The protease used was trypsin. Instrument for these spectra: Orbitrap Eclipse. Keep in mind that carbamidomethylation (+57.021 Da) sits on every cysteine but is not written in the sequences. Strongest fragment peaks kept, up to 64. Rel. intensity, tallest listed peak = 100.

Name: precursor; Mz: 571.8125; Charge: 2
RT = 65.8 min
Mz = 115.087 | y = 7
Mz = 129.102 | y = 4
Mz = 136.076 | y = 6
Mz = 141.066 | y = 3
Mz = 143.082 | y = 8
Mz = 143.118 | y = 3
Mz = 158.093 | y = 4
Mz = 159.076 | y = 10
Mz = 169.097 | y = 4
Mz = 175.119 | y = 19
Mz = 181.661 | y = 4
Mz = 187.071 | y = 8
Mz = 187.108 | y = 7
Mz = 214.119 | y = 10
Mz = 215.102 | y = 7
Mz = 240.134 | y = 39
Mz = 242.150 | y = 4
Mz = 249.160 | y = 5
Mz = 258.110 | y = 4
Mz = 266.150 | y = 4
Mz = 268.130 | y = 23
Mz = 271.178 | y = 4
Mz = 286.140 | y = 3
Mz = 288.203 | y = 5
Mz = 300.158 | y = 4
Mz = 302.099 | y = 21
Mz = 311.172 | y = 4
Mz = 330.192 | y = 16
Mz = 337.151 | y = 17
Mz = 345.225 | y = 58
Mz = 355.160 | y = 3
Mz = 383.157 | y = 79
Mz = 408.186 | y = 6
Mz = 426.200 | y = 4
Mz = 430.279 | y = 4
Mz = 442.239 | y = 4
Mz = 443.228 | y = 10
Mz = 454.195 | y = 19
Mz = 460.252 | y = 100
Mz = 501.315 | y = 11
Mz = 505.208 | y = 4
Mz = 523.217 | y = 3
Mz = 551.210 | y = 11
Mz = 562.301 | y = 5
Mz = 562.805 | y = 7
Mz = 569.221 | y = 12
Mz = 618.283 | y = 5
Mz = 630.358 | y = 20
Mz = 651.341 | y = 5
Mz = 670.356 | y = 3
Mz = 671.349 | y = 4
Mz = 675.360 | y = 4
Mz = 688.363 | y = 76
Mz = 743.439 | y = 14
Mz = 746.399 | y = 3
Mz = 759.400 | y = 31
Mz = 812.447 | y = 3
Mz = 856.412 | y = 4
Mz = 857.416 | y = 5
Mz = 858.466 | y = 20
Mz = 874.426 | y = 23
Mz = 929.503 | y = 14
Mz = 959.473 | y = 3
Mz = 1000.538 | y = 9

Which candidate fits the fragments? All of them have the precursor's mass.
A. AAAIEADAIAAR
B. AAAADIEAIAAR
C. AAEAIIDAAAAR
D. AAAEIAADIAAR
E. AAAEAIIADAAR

Answer: B

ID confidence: high, 99%
Ion assignments:
115.087	a2
143.082	b2
158.093	y1-NH3
175.119	y1
214.119	b3
430.279	y4
501.315	y5
562.805	prec-H2O^2+
630.358	y6
743.439	y7
858.466	y8
929.503	y9
1000.538	y10